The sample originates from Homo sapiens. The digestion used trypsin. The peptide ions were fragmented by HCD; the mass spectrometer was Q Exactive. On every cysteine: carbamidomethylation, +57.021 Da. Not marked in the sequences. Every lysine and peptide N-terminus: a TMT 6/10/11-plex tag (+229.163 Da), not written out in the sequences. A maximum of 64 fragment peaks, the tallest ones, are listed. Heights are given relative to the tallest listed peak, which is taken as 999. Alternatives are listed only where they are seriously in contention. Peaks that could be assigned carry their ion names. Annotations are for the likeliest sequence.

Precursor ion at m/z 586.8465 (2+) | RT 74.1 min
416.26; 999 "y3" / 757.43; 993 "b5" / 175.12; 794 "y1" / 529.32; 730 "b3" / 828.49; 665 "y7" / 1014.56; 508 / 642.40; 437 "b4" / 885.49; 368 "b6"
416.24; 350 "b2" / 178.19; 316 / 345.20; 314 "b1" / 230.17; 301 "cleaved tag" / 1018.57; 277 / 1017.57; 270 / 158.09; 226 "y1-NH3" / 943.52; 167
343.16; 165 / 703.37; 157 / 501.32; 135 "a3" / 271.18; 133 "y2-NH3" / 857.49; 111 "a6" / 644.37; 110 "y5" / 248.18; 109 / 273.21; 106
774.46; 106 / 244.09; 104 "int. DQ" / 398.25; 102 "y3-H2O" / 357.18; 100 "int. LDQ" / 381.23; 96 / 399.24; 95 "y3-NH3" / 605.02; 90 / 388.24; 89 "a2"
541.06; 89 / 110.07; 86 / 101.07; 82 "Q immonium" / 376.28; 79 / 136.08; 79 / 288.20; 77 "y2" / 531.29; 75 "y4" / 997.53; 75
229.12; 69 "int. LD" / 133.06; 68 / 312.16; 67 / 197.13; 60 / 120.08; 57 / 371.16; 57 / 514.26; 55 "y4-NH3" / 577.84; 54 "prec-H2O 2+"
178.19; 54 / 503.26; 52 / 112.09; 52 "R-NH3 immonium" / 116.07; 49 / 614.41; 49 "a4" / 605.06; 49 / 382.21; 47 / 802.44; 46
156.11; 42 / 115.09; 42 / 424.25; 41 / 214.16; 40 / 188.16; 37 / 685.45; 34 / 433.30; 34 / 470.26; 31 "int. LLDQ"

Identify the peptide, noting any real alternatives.
DALLDQIR
Confidence in the match: 99%

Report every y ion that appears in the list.
y1, y2, y3, y4, y5 and y7.

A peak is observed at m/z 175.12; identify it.
m/z 175.12 represents y1, namely the last residue (R), charge 1+.